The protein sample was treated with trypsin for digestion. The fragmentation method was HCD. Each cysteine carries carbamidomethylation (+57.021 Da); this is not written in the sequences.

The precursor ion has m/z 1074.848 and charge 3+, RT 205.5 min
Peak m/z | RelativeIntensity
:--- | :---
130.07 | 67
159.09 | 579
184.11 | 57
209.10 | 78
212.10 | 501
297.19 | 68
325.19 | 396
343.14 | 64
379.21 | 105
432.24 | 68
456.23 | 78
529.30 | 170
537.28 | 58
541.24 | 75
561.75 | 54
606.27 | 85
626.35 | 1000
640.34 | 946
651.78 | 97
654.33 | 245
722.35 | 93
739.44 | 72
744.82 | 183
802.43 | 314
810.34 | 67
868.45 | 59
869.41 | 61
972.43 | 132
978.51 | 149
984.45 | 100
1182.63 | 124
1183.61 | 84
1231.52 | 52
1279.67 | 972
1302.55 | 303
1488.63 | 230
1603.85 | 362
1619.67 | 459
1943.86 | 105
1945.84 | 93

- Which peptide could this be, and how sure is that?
  HAAVSAGQFDSCAWMPNLPPSMQLPPPTSK (near certain)

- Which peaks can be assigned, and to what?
  y4 at 432.24; y5 at 529.30; y6 at 626.35; y7 at 739.44; y11 at 1182.63; y12 at 1279.67; y12^2 at 640.34; y15 at 1603.85; y15^2 at 802.43; b2 at 209.10; b4 at 379.21; b6 at 537.28; b8 at 722.35; b10 at 984.45; b12 at 1231.52; b13 at 1302.55; b13^2 at 651.78; b14 at 1488.63; b14^2 at 744.82; b15 at 1619.67; b15^2 at 810.34; b18 at 1943.86; b18^2 at 972.43; PN-CO internal at 184.11; PN internal at 212.10; PNL internal at 325.19; MPN internal at 343.14; MPNL internal at 456.23; PPSMQ internal at 541.24; PPSMQL internal at 654.33; imm. W at 159.09